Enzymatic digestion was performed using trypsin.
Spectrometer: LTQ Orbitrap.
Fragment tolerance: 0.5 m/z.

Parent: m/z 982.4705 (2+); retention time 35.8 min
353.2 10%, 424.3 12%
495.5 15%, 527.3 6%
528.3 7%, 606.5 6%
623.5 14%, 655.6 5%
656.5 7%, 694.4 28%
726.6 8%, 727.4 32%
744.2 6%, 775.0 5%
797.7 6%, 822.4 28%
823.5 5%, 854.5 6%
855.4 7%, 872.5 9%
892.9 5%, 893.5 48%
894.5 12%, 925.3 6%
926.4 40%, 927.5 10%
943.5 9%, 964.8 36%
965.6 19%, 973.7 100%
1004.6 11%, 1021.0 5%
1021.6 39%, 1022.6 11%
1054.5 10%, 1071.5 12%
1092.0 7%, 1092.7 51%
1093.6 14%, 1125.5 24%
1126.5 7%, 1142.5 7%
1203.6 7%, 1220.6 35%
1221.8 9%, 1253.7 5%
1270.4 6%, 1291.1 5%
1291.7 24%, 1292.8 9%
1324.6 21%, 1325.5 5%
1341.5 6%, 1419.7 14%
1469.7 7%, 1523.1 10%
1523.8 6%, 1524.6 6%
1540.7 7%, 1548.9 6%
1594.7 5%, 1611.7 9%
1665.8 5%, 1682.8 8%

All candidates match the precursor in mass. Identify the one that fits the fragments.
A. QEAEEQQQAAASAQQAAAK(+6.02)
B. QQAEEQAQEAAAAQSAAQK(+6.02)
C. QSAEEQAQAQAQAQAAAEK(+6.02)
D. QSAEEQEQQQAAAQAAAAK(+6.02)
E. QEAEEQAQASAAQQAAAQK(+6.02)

Option C: QSAEEQAQAQAQAQAAAEK(+6.02).

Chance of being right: 0.99
Labelled peaks: 353.2 is y3 +AEK(+6.02), 424.3 is y4 +A, 495.5 is y5 +A, 623.5 is y6 +Q, 694.4 is y7 +A, 822.4 is y8 +Q, 893.5 is y9 +A, 1021.6 is y10 +Q, 1092.7 is y11 +A, 1220.6 is y12 +Q, 1291.7 is y13 +A, 1419.7 is y14 +Q, 1548.9 is y15 +E, 775.0 is y15++, 744.2 is b7, 872.5 is b8 +Q, 943.5 is b9 +A, 1071.5 is b10 +Q, 1142.5 is b11 +A, 1341.5 is b13 +QA, 1469.7 is b14 +Q, 1540.7 is b15 +A, 1611.7 is b16 +A, 1682.8 is b17 +A, 606.5 is y6-NH3, 1004.6 is y10-NH3, 1203.6 is y12-NH3, 527.3 is b5-H2O, 528.3 is b5-NH3, 727.4 is b7-NH3, 854.5 is b8-H2O, 855.4 is b8-NH3, 926.4 is b9-NH3, 1054.5 is b10-NH3, 1125.5 is b11-NH3, 1324.6 is b13-NH3, 1523.8 is b15-NH3, 1594.7 is b16-NH3, 1665.8 is b17-NH3, 973.7 is parent-H2O++, 823.5 is y8 isotope, 894.5 is y9 isotope, 927.5 is b9-NH3 isotope, 1022.6 is y10 isotope, 1093.6 is y11 isotope, 1126.5 is b11-NH3 isotope, 1221.8 is y12 isotope, 1292.8 is y13 isotope, 1325.5 is b13-NH3 isotope, 1524.6 is b15-NH3 isotope